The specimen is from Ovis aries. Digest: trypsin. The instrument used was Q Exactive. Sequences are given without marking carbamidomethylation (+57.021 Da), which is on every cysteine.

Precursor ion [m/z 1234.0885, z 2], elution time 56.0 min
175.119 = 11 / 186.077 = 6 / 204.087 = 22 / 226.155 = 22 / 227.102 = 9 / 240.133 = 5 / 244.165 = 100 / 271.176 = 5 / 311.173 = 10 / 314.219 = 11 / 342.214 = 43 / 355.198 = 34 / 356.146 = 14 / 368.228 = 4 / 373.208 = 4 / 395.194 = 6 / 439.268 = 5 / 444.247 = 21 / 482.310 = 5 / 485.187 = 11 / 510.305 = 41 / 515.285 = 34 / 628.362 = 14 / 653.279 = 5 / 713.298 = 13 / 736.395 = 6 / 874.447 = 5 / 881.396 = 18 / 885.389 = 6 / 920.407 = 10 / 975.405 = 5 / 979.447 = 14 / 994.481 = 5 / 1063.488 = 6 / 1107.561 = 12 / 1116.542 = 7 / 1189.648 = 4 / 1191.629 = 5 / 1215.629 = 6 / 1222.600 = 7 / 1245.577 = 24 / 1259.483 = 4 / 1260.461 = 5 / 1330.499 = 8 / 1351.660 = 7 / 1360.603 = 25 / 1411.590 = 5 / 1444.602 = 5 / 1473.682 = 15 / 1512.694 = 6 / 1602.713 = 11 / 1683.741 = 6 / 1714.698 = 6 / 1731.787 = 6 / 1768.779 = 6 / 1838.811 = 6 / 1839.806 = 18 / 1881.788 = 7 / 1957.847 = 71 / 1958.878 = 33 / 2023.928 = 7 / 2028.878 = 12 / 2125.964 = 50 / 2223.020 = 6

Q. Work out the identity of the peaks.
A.
ion	m/z
y(2) +PK	244.17
y(3) +E	373.21
y(4) +A	444.25
y(5) +A	515.29
y(6) +L	628.36
y(10)	1116.54
y(11) +E	1245.58
y(12) +D	1360.60
y(13) +L	1473.68
y(14) +E	1602.71
y(15) +E	1731.79
y(17) +PE	1957.85
y(17)++	979.45
y(18) +A	2028.88
y(19) +P	2125.96
y(19)++	1063.49
b(3) +KAA	271.18
b(4) +A	342.21
b(5) +P	439.27
b(6) +A	510.31
b(8) +PE	736.40
b(10) +EE	994.48
b(11) +L	1107.56
b(12) +D	1222.60
b(13) +E	1351.66
b(16) +CEQ	1768.78
b(17) +A	1839.81
b(17)++	920.41
b(19) +LA	2023.93
y(2)-H2O	226.16
y(3)-H2O	355.20
a(4)	314.22
a(6)	482.31
int PE	227.10
int AAP	240.13
int AAAP	311.17
int PEE	356.15
int PAPE	395.19
int PEEE	485.19
int PAPEEE	653.28
int PEEELD	713.30

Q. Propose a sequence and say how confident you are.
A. KAAAPAPEEELDECEQALAAEPK (very high)

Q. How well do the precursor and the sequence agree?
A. The calculated m/z equals 1234.0865; accordingly, the error equals +1.6 ppm.

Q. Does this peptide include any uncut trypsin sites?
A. Yes; the enzyme missed 1, after K1.

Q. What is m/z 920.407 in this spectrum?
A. The ion at m/z 920.407 is b(17)++, corresponding to the first 17 residues (KAAAPAPEEELDECEQA), charge 2+.